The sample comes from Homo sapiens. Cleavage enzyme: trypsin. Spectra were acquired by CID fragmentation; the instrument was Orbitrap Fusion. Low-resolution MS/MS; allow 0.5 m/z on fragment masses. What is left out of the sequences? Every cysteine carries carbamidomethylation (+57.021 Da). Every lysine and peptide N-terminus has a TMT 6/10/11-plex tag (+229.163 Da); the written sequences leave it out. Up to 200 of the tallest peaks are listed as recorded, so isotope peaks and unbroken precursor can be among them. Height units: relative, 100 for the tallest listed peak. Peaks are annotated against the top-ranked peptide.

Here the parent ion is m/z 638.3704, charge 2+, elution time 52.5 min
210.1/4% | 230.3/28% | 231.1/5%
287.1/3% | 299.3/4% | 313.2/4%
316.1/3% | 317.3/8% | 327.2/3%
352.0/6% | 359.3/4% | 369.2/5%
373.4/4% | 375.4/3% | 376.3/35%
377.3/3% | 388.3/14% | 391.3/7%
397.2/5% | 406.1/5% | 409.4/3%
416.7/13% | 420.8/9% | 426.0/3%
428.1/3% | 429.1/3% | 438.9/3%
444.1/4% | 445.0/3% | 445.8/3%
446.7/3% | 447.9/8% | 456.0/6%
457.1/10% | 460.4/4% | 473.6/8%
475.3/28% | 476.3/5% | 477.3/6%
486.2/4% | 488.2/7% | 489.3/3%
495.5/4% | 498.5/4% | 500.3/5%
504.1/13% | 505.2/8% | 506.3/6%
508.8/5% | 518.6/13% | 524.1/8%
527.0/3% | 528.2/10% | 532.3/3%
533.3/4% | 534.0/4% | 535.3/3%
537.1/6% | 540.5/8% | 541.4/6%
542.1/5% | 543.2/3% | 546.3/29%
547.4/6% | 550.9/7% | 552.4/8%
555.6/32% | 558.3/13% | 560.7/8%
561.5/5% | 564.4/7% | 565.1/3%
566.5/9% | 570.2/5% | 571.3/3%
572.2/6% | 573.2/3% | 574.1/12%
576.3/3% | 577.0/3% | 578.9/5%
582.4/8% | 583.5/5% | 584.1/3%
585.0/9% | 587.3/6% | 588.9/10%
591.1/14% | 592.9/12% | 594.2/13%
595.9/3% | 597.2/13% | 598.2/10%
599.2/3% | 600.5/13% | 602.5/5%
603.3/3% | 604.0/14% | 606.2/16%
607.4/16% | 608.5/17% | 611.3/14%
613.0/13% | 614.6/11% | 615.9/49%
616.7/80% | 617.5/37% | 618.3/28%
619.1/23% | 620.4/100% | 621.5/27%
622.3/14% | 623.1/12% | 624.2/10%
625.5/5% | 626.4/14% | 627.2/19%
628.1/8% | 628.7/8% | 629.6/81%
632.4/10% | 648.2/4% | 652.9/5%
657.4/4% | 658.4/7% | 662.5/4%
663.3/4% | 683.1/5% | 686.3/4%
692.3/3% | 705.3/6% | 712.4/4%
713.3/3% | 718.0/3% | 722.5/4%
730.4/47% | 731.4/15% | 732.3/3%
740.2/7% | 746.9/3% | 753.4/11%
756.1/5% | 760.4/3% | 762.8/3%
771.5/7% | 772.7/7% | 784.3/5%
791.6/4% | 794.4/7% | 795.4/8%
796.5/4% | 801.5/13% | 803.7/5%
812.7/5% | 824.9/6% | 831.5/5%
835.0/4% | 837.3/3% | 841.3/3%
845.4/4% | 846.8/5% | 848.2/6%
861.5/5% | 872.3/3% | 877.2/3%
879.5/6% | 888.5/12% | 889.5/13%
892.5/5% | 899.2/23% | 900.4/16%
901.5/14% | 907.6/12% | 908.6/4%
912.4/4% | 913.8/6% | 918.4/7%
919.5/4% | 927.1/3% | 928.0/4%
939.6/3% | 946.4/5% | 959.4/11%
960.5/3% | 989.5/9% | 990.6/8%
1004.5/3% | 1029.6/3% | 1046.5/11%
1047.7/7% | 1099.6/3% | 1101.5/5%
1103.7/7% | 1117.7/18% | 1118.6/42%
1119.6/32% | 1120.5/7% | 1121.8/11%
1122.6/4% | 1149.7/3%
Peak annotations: 376.3 = y1 | 730.4 = y4 | 801.5 = y5 | 888.5 = y6 | 317.3 = b1 | 388.3 = b2 | 475.3 = b3 | 546.3 = b4 | 771.5 = b6 | 528.2 = b4-H2O | 753.4 = b6-H2O | 629.6 = prec-H2O^2+ | 377.3 = y1 isotope | 476.3 = b3 isotope | 547.4 = b4 isotope | 731.4 = y4 isotope
First choice: SASAPQEK (confidence 98%)
Matched intensity: 17%; Source protein: Mitochondrial tRNA methylthiotransferase CDK5RAP1 (CDK5RAP1, Q96SZ6); Position in protein: 71-78; Taxon: Homo sapiens; Measured neutral mass: 1274.726 Da; Residues whose order the peaks leave open: P5-Q6